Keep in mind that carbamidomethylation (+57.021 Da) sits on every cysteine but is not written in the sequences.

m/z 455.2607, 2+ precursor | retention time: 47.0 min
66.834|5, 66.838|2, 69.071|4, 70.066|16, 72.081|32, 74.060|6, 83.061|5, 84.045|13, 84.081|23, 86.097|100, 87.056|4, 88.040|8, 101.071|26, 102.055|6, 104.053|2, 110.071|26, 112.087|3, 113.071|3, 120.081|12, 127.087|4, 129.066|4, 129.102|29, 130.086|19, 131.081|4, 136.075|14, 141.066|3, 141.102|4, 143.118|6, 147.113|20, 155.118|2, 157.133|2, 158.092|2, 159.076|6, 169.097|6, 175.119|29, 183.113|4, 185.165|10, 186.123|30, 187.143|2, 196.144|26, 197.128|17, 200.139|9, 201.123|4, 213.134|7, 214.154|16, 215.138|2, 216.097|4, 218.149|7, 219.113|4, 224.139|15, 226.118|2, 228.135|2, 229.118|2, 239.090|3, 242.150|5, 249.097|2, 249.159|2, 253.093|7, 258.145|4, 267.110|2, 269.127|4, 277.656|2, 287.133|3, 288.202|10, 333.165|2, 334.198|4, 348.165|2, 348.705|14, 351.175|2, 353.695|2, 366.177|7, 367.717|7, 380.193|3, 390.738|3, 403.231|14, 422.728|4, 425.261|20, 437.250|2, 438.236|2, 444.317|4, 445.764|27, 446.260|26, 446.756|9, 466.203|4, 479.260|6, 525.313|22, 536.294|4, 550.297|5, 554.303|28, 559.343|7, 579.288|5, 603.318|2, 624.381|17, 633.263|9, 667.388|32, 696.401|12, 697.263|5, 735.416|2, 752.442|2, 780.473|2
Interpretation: NVHDLLAK (confidence 99%)
Calculated monoisotopic mass: 908.5080 Da | Explained intensity: 41% | Bonds covered: 6 of 7
Peak labels: 86.10: Imm-L/I | 72.08: Imm-V | 186.12: a2 | 129.10: y1-H2O | 110.07: Imm-H | 446.26: precursor-H2O 2+ | 84.08: Imm-K-NH3 | 147.11: y1 | 130.09: y1-NH3 | 348.71: y6 2+ | 696.40: y6 | 200.14: y2-H2O | 88.04: Imm-D | 559.34: y5 | 218.15: y2 | 366.18: int(HDL) | 479.26: int(HDLL) | 579.29: b5 | 201.12: y2-NH3 | 466.20: b4 | 87.06: a1 | 444.32: y4 | 333.17: b3-H2O | 351.18: b3

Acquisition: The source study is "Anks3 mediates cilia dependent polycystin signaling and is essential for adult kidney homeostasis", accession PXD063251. Sample source (organism): Mus musculus. Conditions of this sample: strain: Pkd1 flox/flox; Pax8rtTA; TetOCre; material: primary kidney cell culture; extract: anti-Anks3 immunoprecipitate, 75 kDa gel band. Peptides were produced with trypsin as the protease. The mass spectrometer used for acquisition was Q Exactive Plus.